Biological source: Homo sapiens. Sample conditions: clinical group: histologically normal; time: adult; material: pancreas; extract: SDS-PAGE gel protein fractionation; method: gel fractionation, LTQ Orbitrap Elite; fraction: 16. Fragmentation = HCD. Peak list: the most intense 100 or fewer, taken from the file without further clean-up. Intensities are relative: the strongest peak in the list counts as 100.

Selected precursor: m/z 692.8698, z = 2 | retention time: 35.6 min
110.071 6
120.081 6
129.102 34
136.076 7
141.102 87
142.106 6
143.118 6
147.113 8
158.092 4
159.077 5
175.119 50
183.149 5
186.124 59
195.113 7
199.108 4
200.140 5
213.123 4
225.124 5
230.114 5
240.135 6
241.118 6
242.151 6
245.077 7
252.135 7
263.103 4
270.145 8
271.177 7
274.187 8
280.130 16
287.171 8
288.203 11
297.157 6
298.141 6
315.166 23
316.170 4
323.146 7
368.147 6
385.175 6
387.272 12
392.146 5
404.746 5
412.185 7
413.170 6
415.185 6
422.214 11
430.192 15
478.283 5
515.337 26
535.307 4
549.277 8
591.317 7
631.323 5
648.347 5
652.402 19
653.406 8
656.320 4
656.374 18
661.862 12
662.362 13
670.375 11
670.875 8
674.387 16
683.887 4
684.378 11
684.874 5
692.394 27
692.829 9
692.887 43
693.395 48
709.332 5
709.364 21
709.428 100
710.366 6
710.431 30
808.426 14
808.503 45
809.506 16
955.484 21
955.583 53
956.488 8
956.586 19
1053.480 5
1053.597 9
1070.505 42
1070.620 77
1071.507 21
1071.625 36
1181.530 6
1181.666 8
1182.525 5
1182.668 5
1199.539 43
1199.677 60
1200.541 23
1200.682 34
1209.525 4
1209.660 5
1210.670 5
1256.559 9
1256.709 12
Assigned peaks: 175.119 -> y1 +R | 288.203 -> y2 +L | 387.272 -> y3 +V | 515.337 -> y4 +Q | 404.746 -> y7^2+ +VGH | 478.283 -> y8^2+ +F | 186.124 -> b2 +GK | 315.166 -> b3 +E | 430.192 -> b4 +D | 549.277 -> b10^2+ | 158.092 -> y1-17 | 271.177 -> y2-17 | 297.157 -> b3-18 | 298.141 -> b3-17 | 412.185 -> b4-18 | 413.170 -> b4-17 | 287.171 -> a3 | 323.146 -> int. GHQ | 392.146 -> int. EDF | 422.214 -> int. VGHQ | 110.071 -> imm. H | 120.081 -> imm. F | 316.170 -> b3 isotope
Proposed sequence: GKEDFVGHQVLR (99%)
PTMs: none
Elemental formula: C61H97N19O18
Monoisotopic mass: 1383.7259 Da
Precursor error: -0.6 ppm
Share of listed intensity explained: 19%
Bond coverage: 8 of 11
Protein match: Carboxypeptidase A1 (CPA1, P15085)
Position in protein: 16-27
Order taken from the database: G1-K2, V6-H8